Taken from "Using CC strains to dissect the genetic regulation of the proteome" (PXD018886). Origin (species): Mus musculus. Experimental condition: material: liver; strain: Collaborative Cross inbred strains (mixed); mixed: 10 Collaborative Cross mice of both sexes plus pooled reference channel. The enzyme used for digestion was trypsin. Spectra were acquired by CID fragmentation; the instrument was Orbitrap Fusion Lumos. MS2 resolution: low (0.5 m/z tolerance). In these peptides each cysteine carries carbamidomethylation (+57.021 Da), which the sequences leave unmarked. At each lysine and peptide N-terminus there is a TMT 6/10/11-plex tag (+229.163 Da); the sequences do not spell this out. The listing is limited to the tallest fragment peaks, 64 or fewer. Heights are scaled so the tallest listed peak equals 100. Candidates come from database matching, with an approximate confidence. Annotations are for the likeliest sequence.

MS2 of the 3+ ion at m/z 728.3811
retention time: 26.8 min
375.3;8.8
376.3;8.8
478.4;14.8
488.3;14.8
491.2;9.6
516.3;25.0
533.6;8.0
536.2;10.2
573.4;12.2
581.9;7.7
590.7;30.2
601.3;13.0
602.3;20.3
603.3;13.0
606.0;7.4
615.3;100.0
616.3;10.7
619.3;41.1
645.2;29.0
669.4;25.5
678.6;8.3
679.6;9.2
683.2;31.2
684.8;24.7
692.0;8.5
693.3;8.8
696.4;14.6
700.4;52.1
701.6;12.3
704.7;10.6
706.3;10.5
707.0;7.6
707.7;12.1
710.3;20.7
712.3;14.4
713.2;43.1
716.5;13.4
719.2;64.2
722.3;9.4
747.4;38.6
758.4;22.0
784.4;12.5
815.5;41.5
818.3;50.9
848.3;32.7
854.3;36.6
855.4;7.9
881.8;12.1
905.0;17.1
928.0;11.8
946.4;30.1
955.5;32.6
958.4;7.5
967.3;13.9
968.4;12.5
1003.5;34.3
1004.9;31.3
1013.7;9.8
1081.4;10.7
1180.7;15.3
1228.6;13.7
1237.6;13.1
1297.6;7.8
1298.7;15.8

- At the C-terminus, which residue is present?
  It is arginine (R).

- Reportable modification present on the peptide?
  None.

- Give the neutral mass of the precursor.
  2182.121 Da, which is the difference m/z − 1.00728 multiplied by 3.

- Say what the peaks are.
  y3: 375.3
y8++: 478.4
y4: 488.3
y10-H2O++: 581.9
y10++: 590.7
b11-H2O++: 606.0
b11++: 615.3
y5: 616.3
y11++: 619.3
b5: 645.2
b12++: 683.2
y12++: 684.8
y13++: 713.2
b13++: 719.2
prec-H2O+++: 722.3
y6: 747.4
b6: 758.4
b14++: 784.4
b7: 815.5
y7: 818.3
b15++: 848.3
b16++: 905.0
y18++: 928.0
b8: 946.4
y8: 955.5
b9: 1003.5
b18++: 1004.9
y10: 1180.7
b11: 1228.6
y11: 1237.6

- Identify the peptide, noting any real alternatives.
  #1 VASSALGMGPQHAMQIAER | very high

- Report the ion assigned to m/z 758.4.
  The ion at m/z 758.4 is b6, corresponding to the first 6 residues (VASSAL), charge 1+.